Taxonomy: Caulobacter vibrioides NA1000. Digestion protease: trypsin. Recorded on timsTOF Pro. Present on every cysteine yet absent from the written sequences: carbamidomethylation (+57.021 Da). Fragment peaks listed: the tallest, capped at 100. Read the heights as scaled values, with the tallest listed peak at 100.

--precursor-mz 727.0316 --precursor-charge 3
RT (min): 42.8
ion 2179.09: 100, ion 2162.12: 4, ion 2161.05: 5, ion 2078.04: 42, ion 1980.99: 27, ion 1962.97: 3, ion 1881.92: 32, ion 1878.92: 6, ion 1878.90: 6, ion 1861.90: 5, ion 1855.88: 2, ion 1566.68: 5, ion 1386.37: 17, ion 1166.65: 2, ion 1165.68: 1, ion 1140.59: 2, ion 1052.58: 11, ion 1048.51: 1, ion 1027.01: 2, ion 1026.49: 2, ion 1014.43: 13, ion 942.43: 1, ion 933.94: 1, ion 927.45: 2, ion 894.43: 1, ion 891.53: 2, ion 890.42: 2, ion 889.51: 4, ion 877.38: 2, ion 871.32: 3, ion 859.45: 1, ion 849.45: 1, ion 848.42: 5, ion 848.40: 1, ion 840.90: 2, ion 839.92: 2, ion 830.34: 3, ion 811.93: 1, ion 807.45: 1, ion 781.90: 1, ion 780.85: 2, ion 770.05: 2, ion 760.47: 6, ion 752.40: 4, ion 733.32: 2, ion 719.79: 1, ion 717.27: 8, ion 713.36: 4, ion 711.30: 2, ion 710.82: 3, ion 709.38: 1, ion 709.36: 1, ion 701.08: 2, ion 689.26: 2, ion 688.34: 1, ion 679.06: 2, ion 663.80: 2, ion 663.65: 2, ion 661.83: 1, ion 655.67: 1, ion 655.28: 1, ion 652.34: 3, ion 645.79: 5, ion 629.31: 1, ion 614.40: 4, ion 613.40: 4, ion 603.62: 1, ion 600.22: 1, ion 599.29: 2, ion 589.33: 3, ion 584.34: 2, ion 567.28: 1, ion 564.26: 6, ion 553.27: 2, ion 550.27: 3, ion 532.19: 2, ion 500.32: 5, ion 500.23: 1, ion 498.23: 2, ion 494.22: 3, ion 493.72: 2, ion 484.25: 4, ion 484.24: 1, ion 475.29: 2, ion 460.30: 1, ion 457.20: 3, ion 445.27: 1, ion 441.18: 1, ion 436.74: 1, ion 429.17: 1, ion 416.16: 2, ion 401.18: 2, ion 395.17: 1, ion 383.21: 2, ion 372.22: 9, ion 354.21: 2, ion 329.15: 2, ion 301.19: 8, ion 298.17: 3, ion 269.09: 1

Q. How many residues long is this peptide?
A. The peptide has 18 residues.

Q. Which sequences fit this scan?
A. TPVWDYDHLYEFLKAPGK
Conf.: confident

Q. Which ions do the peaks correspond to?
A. 301.19 [y3], 372.22 [y4], 500.32 [y5], 613.40 [y6], 760.47 [y7], 889.51 [y8], 1052.58 [y9], 1165.68 [y10], 709.38 [y12^2], 848.42 [y14^2], 1881.92 [y15], 1980.99 [y16], 2078.04 [y17], 298.17 [b3], 484.25 [b4], 599.29 [b5], 877.38 [b7], 1014.43 [b8], 564.26 [b9^2], 645.79 [b10^2], 1566.68 [b12], 1878.90 [b15], 354.21 [y4-H2O], 781.90 [y13-H2O^2], 839.92 [y14-NH3^2], 1962.97 [y16-H2O], 1861.90 [b15-NH3], 2179.09 [precursor], 383.21 [int. PVW], 401.18 [int. VWD], 416.16 [int. YDH], 498.23 [int. PVWD]

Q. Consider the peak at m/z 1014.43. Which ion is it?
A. Peak at m/z 1014.43, assigned b8: the first 8 residues (TPVWDYDH), charge 1+.

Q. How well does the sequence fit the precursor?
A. The theoretical value, m/z 727.0335, yields a relative error of -2.6 ppm.

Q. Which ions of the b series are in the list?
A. b3, b4, b5, b7, b8, b9, b10, b12 and b15.